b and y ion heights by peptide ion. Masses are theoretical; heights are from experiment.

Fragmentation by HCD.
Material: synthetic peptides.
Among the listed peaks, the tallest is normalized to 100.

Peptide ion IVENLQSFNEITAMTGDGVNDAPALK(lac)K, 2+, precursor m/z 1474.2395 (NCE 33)
- 347.229   34 [y2]
- 456.245   42 [b4]
- 569.329   17 [b5]
- 628.403   100 [y5]
- 699.440   53 [y6]
- 928.510   41 [y8]
- 1084.600   40 [y10]
- 1199.627   20 [y11]
- 1357.696   22 [y13]
- 1660.821   19 [y16]

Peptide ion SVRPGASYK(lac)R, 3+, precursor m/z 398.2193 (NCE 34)
- 172.108   8 [b3++]
- 175.119   82 [y1]
- 187.108   8 [b2]
- 249.145   6 [b5++]
- 269.653   11 [y3++]
- 284.664   5 [b6++]
- 343.209   35 [b3]
- 375.235   100 [y2]
- 425.725   9 [y7++]
- 497.283   52 [b5]
- 503.775   63 [y8++]
- 538.298   65 [y3]
- 553.309   29 [y9++]
- 568.320   46 [b6]
- 625.330   55 [y4]
- 655.352   15 [b7]
- 696.367   4 [y5]
- 753.389   13 [y6]
- 850.442   28 [y7]

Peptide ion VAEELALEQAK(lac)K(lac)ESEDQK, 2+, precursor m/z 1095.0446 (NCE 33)
- 147.113   15 [y1]
- 171.113   44 [b2]
- 275.171   42 [y2]
- 300.155   43 [b3]
- 390.198   42 [y3]
- 429.198   50 [b4]
- 519.241   24 [y4]
- 542.282   34 [b5]
- 606.273   100 [y5]
- 613.319   66 [b6]
- 726.403   19 [b7]
- 735.316   86 [y6]
- 855.446   13 [b8]
- 935.432   96 [y7]
- 1054.542   12 [b10]
- 1135.548   74 [y8]
- 1206.585   76 [y9]
- 1334.643   51 [y10]
- 1463.686   73 [y11]
- 1576.770   63 [y12]
- 1647.807   43 [y13]
- 1760.891   10 [y14]

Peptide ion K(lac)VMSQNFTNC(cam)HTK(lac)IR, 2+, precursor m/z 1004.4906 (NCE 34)
- 175.119   40 [y1]
- 288.203   22 [y2]
- 300.192   100 [b2]
- 431.232   33 [b3]
- 488.319   28 [y3]
- 518.264   9 [b4]
- 589.367   37 [y4]
- 726.426   31 [y5]
- 760.366   5 [b6]

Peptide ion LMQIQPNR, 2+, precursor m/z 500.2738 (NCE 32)
- 175.119   51 [y1]
- 245.132   22 [b2]
- 289.162   8 [y2]
- 373.190   35 [b3]
- 378.212   6 [y6++]
- 386.215   72 [y3]
- 443.732   3 [y7++]
- 486.274   4 [b4]
- 514.273   63 [y4]
- 627.357   74 [y5]
- 755.416   100 [y6]
- 825.429   1 [b7]
- 886.456   15 [y7]